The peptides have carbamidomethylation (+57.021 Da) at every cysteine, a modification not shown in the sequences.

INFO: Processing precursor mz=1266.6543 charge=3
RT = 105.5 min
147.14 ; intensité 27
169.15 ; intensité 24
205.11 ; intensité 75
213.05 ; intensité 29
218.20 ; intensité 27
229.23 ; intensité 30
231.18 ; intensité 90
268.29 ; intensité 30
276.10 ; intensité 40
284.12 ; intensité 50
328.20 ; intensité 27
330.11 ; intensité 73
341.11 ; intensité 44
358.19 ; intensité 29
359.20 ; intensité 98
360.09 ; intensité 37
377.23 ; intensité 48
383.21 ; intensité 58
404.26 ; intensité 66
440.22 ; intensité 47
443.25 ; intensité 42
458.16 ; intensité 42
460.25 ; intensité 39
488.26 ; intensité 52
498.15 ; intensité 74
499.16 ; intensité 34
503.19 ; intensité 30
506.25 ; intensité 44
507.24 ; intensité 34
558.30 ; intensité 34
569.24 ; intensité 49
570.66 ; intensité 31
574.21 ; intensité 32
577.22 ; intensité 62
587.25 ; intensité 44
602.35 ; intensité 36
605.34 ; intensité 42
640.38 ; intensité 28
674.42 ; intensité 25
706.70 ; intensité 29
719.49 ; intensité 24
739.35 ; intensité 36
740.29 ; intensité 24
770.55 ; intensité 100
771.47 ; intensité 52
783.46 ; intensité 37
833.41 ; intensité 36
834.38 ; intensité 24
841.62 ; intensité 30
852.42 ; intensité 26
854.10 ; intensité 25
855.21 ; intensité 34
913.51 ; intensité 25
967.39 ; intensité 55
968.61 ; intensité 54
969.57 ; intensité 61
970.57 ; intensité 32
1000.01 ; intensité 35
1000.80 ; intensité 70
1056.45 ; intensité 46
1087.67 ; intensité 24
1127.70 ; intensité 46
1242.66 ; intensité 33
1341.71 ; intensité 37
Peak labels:
* 147.14 = y1
* 404.26 = y4
* 503.19 = y5
* 602.35 = y6
* 770.55 = y8
* 841.62 = y9
* 969.57 = y11
* 1127.70 = y13
* 1242.66 = y14
* 1341.71 = y15
* 1000.01 = y21^2
* 205.11 = b2
* 276.10 = b3
* 377.23 = b4
* 506.25 = b5
* 605.34 = b6
* 833.41 = b8
* 359.20 = b4-18
* 488.26 = b5-18
* 587.25 = b6-18
* 771.47 = y8 iso1
* 834.38 = b8 iso1
* 970.57 = y11 iso1
Best hit: FGATEVLDPAVDDVAALDPKVDAFVDASGAAPAVVSGIK
Probability: 0.90
PTMs: none | Elemental formula: C170H269N41O57 | Monoisotopic mass: 3796.9411 Da | Bonds covered: 17 of 38 | Precursor neutral mass: 3796.941 Da

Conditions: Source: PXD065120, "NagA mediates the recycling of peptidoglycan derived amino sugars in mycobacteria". The specimen is from Mycolicibacterium smegmatis. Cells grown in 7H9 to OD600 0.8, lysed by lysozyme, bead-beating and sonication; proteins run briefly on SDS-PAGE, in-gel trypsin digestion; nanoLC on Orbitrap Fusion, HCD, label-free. Recorded for this sample: material: whole cells; medium: Middlebrook 7H9; time: mid-exponential phase (OD600 0.8); genotype: wild type. Proteolysis: trypsin. MS used: Orbitrap Fusion. Fragment m/z values are accurate only to about 0.5.